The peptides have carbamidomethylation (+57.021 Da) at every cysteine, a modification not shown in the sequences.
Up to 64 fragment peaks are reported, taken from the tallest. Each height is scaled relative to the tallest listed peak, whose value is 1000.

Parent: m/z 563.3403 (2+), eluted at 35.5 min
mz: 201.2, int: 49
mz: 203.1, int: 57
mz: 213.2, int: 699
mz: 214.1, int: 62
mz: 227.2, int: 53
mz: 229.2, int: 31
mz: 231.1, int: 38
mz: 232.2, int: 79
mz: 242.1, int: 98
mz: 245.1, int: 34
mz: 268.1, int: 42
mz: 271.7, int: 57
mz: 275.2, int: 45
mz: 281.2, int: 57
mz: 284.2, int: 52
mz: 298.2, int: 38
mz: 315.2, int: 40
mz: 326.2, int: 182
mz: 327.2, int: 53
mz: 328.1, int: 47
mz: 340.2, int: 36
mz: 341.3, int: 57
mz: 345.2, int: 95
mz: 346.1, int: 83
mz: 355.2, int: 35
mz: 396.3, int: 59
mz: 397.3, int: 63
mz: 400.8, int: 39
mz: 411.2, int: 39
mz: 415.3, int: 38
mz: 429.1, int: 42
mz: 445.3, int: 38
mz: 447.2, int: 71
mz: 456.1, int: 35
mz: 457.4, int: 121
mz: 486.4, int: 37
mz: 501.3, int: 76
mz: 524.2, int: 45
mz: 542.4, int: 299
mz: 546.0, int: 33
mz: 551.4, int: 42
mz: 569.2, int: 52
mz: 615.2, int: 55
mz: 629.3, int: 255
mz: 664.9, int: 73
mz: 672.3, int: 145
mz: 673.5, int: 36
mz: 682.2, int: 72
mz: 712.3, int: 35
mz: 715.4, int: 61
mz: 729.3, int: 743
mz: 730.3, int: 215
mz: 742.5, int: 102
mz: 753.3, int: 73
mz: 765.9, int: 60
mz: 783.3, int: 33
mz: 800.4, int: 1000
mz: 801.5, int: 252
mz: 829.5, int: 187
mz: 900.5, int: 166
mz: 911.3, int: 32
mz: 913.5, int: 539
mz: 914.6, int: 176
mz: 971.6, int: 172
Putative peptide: VLIAGGNGVIGR, 99%
Molecular formula: C49H88N16O14 | Calculated mass: 1124.6666 Da | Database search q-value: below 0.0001 | Protein match: Uncharacterized protein YtbQ (ytbQ, P53560) | Protein's organism: Bacillus subtilis
Peak annotations:
mz: 201.2, int: 49 [none]
mz: 203.1, int: 57 [none]
mz: 213.2, int: 699 [b2]
mz: 214.1, int: 62 [none]
mz: 227.2, int: 53 [none]
mz: 229.2, int: 31 [none]
mz: 231.1, int: 38 [none]
mz: 232.2, int: 79 [y2]
mz: 242.1, int: 98 [none]
mz: 245.1, int: 34 [none]
mz: 268.1, int: 42 [none]
mz: 271.7, int: 57 [none]
mz: 275.2, int: 45 [none]
mz: 281.2, int: 57 [none]
mz: 284.2, int: 52 [none]
mz: 298.2, int: 38 [a3]
mz: 315.2, int: 40 [none]
mz: 326.2, int: 182 [b3]
mz: 327.2, int: 53 [none]
mz: 328.1, int: 47 [none]
mz: 340.2, int: 36 [none]
mz: 341.3, int: 57 [none]
mz: 345.2, int: 95 [y3]
mz: 346.1, int: 83 [none]
mz: 355.2, int: 35 [none]
mz: 396.3, int: 59 [none]
mz: 397.3, int: 63 [b4]
mz: 400.8, int: 39 [none]
mz: 411.2, int: 39 [none]
mz: 415.3, int: 38 [none]
mz: 429.1, int: 42 [none]
mz: 445.3, int: 38 [none]
mz: 447.2, int: 71 [none]
mz: 456.1, int: 35 [none]
mz: 457.4, int: 121 [y10^2]
mz: 486.4, int: 37 [none]
mz: 501.3, int: 76 [y5]
mz: 524.2, int: 45 [none]
mz: 542.4, int: 299 [none]
mz: 546.0, int: 33 [none]
mz: 551.4, int: 42 [none]
mz: 569.2, int: 52 [none]
mz: 615.2, int: 55 [y6]
mz: 629.3, int: 255 [none]
mz: 664.9, int: 73 [none]
mz: 672.3, int: 145 [y7]
mz: 673.5, int: 36 [none]
mz: 682.2, int: 72 [none]
mz: 712.3, int: 35 [none]
mz: 715.4, int: 61 [none]
mz: 729.3, int: 743 [y8]
mz: 730.3, int: 215 [y8 13C]
mz: 742.5, int: 102 [none]
mz: 753.3, int: 73 [none]
mz: 765.9, int: 60 [none]
mz: 783.3, int: 33 [none]
mz: 800.4, int: 1000 [y9]
mz: 801.5, int: 252 [y9 13C]
mz: 829.5, int: 187 [none]
mz: 900.5, int: 166 [none]
mz: 911.3, int: 32 [none]
mz: 913.5, int: 539 [y10]
mz: 914.6, int: 176 [y10 13C]
mz: 971.6, int: 172 [none]

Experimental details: Species of origin: Bacillus subtilis subsp. subtilis NCIB 3610 = ATCC 6051 = DSM 10. The sample: strain: NCIB 3610; material: pellicle biofilm cells; time: 32 h. Enzyme: trypsin. Fragmented by HCD. Fragment m/z values are accurate only to about 0.5.